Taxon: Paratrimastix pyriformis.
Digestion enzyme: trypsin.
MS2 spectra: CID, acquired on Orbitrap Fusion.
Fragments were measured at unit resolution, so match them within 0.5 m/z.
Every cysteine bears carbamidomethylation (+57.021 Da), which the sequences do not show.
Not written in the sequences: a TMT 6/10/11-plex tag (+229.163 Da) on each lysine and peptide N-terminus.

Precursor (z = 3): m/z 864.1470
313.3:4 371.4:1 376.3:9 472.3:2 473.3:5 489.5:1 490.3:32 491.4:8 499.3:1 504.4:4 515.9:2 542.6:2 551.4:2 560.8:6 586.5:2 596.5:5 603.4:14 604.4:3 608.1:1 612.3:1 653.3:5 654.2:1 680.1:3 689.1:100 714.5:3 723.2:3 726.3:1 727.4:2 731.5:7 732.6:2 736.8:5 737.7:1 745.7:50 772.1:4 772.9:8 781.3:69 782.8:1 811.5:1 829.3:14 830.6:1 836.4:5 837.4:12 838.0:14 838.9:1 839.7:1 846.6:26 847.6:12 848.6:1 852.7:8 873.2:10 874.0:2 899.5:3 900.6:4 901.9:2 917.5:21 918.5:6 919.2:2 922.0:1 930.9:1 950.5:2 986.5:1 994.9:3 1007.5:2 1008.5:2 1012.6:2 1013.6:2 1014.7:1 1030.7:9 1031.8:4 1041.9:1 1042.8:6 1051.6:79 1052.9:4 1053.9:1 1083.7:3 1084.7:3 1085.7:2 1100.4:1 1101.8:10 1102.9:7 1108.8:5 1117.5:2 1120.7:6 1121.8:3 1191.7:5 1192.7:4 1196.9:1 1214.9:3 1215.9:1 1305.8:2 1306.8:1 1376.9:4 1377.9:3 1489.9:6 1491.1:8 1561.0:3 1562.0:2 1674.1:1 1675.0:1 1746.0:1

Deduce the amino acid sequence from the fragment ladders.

The 3+ precursor ion, m/z 864.1470, has neutral mass 2589.419 Da.

y ions read from the C-terminal end; the starting point is water plus a proton (19.018):
y1 376.3: +357.3 = K(+229.16)
y2 490.3: +114.0 = N
y3 603.4: +113.1 = L/I
y4 731.5: +128.1 = Q
y5 846.6: +115.1 = D
y6 917.5: +70.9 = A
y7 1030.7: +113.2 = L/I
y8 1101.8: +71.1 = A
y9 1214.9: +113.1 = L/I
Step from the last y ion to MH+: 1375.5 = an unresolved gap

Here is the b series, read from the N-terminus and starting from a proton (1.007):
b 836.4: +835.4 = an unresolved gap
b 950.5: +114.1 = N
b 1007.5: +57.0 = G
b 1120.7: +113.2 = L/I
b 1191.7: +71.0 = A
b 1305.8: +114.1 = N
b 1489.9: +184.1 = a gap that fits A + L/I, or P + S (order open)

The complement of y 1214.9 lies 70.7 from b 1305.8: A

Putting the steps together: [gap 835.4]NGLANALALADQLNK. This is not a full sequence. Read L as L or I.

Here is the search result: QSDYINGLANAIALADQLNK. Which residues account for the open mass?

[+229.1629]-QSDYI weighs 835.428, for the gap of 835.4.
Total: 2589.417 Da calculated, 2589.419 Da from the precursor.

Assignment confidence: 0.99
Marked peaks: 376.3 -> y1 +K, 490.3 -> y2 +N, 603.4 -> y3 +L, 731.5 -> y4 +Q, 846.6 -> y5 +D, 917.5 -> y6 +A, 1030.7 -> y7 +L, 1101.8 -> y8 +A, 551.4 -> y8++, 1214.9 -> y9 +I, 836.4 -> b5, 950.5 -> b6 +N, 1007.5 -> b7 +G, 1120.7 -> b8 +L, 1191.7 -> b9 +A, 1305.8 -> b10 +N, 653.3 -> b10++, 689.1 -> b11++ +A, 1489.9 -> b12 +I, 745.7 -> b12++, 781.3 -> b13++ +A, 837.4 -> b14++ +L, 873.2 -> b15++ +A, 473.3 -> y2-NH3, 586.5 -> y3-NH3, 714.5 -> y4-NH3, 899.5 -> y6-H2O, 900.6 -> y6-NH3, 1012.6 -> y7-H2O, 1083.7 -> y8-H2O, 772.1 -> b13-H2O++, 491.4 -> y2 13C, 604.4 -> y3 13C, 732.6 -> y4 13C, 847.6 -> y5 13C, 918.5 -> y6 13C, 1008.5 -> b7 13C, 1031.8 -> y7 13C, 1102.9 -> y8 13C, 1121.8 -> b8 13C, 1192.7 -> b9 13C, 1215.9 -> y9 13C, 1306.8 -> b10 13C